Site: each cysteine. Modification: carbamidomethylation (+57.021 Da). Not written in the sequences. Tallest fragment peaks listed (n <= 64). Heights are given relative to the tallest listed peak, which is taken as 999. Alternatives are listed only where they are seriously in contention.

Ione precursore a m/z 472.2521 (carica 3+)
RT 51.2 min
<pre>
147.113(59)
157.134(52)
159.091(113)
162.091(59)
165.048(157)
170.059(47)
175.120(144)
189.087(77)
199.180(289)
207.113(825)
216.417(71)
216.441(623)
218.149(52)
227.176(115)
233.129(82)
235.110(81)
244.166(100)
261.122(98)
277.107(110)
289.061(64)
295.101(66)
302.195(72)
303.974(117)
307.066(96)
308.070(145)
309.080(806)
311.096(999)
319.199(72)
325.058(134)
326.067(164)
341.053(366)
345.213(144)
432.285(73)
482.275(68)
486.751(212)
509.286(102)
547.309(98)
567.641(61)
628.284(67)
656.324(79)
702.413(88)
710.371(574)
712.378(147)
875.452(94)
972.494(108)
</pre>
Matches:
  IIDTPYMVHPTK (very high, 99%)
Modifications: none
Formula: C65H103N15O18S
Calculated monoisotopic mass: 1413.7326 Da
Share of listed intensity explained: 16%
Protein match: Prominin 1 b isoform X1 (prom1b, A0AC58H1V2)
Residues: 552-563
Precursor neutral mass: 1413.734 Da
Peaks accounted for:
<pre>
147.113(59) [y1]
157.134(52) [?]
159.091(113) [?]
162.091(59) [?]
165.048(157) [?]
170.059(47) [?]
175.120(144) [?]
189.087(77) [?]
199.180(289) [a2]
207.113(825) [?]
216.417(71) [?]
216.441(623) [?]
218.149(52) [?]
227.176(115) [b2]
233.129(82) [y4-NH3++]
235.110(81) [?]
244.166(100) [?]
261.122(98) [?]
277.107(110) [?]
289.061(64) [?]
295.101(66) [?]
302.195(72) [?]
303.974(117) [?]
307.066(96) [?]
308.070(145) [?]
309.080(806) [?]
311.096(999) [?]
319.199(72) [?]
325.058(134) [?]
326.067(164) [?]
341.053(366) [?]
345.213(144) [y3]
432.285(73) [?]
482.275(68) [y4]
486.751(212) [y8++]
509.286(102) [?]
547.309(98) [?]
567.641(61) [?]
628.284(67) [?]
656.324(79) [?]
702.413(88) [?]
710.371(574) [?]
712.378(147) [y6]
875.452(94) [y7]
972.494(108) [y8]
</pre>

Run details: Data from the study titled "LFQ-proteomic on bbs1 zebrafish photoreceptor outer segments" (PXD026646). Species of origin: Danio rerio. Sample details: material: photoreceptor outer segments (retina); genotype: bbs1 knockout; time: adult, 5 months; extract: sucrose gradient enriched outer segments. The enzyme used for digestion was trypsin. Recorded with HCD fragmentation (instrument: Q Exactive HF).